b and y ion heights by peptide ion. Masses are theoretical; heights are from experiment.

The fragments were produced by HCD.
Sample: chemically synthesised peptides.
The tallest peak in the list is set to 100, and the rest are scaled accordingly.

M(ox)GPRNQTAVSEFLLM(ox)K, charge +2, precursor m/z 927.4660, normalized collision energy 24
147.113	28	y1
294.148	87	y2
407.232	49	y3
520.316	28	y4
594.277	31	b11²⁺
667.385	22	y5
667.812	53	b12²⁺
724.354	100	b13²⁺
780.896	30	b14²⁺
854.413	58	b15²⁺
872.404	28	b8
883.459	46	y7
971.473	56	b9
1187.547	24	b11
1334.616	29	b12
1447.700	35	b13
1560.784	81	b14

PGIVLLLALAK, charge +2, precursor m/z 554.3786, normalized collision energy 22
155.081	36	b2
218.150	12	y2
268.166	85	b3
331.234	12	y3
367.234	71	b4
402.271	14	y4
480.318	37	b5
515.355	35	y5
593.402	15	b6
628.439	71	y6
706.486	13	b7
741.523	100	y7
840.592	99	y8
890.607	11	b9
953.676	27	y9
1010.697	46	y10

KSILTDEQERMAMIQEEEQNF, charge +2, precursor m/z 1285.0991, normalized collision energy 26
166.086	4	y1
216.134	2	b2
280.129	10	y2
329.218	9	b3
408.188	18	y3
442.302	18	b4
537.230	9	y4
543.350	9	b5
658.377	48	b6
666.273	10	y5
767.374	4	b13²⁺
787.420	13	b7
795.316	14	y6
823.916	5	b14²⁺
887.945	9	b15²⁺
915.478	7	b8
923.374	45	y7
952.466	22	b16²⁺
1016.988	35	b17²⁺
1036.458	15	y8
1044.521	11	b9
1081.509	58	b18²⁺
1145.538	99	b19²⁺
1167.499	8	y9
1200.622	7	b10
1202.560	100	b20²⁺
1221.052	6	y20²⁺
1331.662	7	b11
1402.699	13	b12
1533.740	3	b13
1646.824	3	b14

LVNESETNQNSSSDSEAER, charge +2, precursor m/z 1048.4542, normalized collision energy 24
175.119	28	y1
213.160	17	b2
304.162	27	y2
327.203	33	b3
375.199	47	y3
456.245	32	b4
504.241	17	y4
543.277	19	b5
591.273	39	y5
672.320	25	b6
706.300	26	y6
773.368	24	b7
793.332	44	y7
820.835	9	y15²⁺
880.364	58	y8
885.356	12	y16²⁺
887.411	18	b8
942.378	91	y17²⁺
967.396	66	y9
1015.469	32	b9
1081.439	100	y10
1129.512	15	b10
1209.498	48	y11
1216.544	14	b11
1323.541	65	y12
1424.588	79	y13
1553.631	21	y14
1640.663	39	y15
1769.706	9	y16

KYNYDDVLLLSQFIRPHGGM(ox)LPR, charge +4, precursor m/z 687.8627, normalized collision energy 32
136.074	5	imm. Y
175.119	5	y1
272.172	2	y2
292.166	1	b2
346.187	1	y9³⁺
400.167	2	b6²⁺
406.208	1	b3
432.905	1	y11³⁺
440.727	1	y8²⁺
449.701	3	b7²⁺
475.591	2	y12³⁺
504.602	7	y13³⁺
506.243	5	b8²⁺
518.777	5	y9²⁺
542.296	7	y14³⁺
562.785	2	b9²⁺
569.272	2	b4
575.319	16	y10²⁺
579.991	3	y15³⁺
617.686	1	y16³⁺
619.327	1	b10²⁺
646.334	3	y6
648.853	32	y11²⁺
662.843	1	b11²⁺
684.299	2	b5
712.883	29	y12²⁺
756.399	100	y13²⁺
783.393	1	y7
799.326	17	b6
812.941	59	y14²⁺
869.483	30	y15²⁺
874.116	1	y22³⁺
880.446	4	y8
898.394	34	b7
926.025	7	y16²⁺
1011.478	29	b8
1090.586	1	y19²⁺
1124.562	14	b9
1172.118	1	y20²⁺
1237.646	1	b10

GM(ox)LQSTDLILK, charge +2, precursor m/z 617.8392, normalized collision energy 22
147.113	16	y1
205.064	93	b2
260.197	29	y2
318.148	42	b3
373.281	10	y3
446.207	28	b4
459.269	1	y8²⁺
486.365	6	y4
515.811	35	y9²⁺
533.239	8	b5
589.328	11	y10²⁺
601.392	9	y5
634.286	2	b6
702.440	20	y6
749.313	2	b7
789.472	96	y7
862.398	5	b8
917.530	71	y8
975.482	17	b9
1030.614	100	y9
1088.566	12	b10

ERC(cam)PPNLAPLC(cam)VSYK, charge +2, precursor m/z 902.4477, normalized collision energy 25
147.113	6	y1
286.151	7	b2
310.176	20	y2
397.208	43	y3
446.182	29	b3
496.277	12	y4
656.307	13	y5
704.347	7	b12²⁺
747.863	10	b13²⁺
829.395	6	b14²⁺
837.926	38	y14²⁺
866.444	79	y7
937.481	10	y8
938.451	100	b8
1148.588	15	b10
1308.619	4	b11
1358.714	12	y12
1407.687	16	b12

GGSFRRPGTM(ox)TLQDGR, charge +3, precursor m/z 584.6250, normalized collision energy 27
115.050	1	b2
175.119	1	y1
232.140	74	y2
331.180	2	b6²⁺
347.167	1	y3
458.741	1	b9²⁺
475.226	2	y4
505.252	1	b5
532.259	1	b10²⁺
546.261	2	y10²⁺
582.783	1	b11²⁺
588.310	3	y5
624.312	2	y11²⁺
639.325	1	b12²⁺
689.358	3	y6
703.354	2	b13²⁺
760.867	100	b14²⁺
789.378	4	b15²⁺
1091.515	1	y10

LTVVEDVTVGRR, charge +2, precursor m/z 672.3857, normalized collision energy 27
175.119	54	y1
215.139	26	b2
314.207	24	b3
344.217	100	y6²⁺
388.242	8	y3
401.730	26	y7²⁺
413.276	16	b4
487.310	5	y4
515.786	13	y9²⁺
565.320	29	y10²⁺
588.358	15	y5
615.844	25	y11²⁺
657.345	49	b6
687.426	92	y6
802.453	19	y7
931.496	21	y8
1013.551	26	b10
1030.564	13	y9
1129.632	6	y10
1169.652	41	b11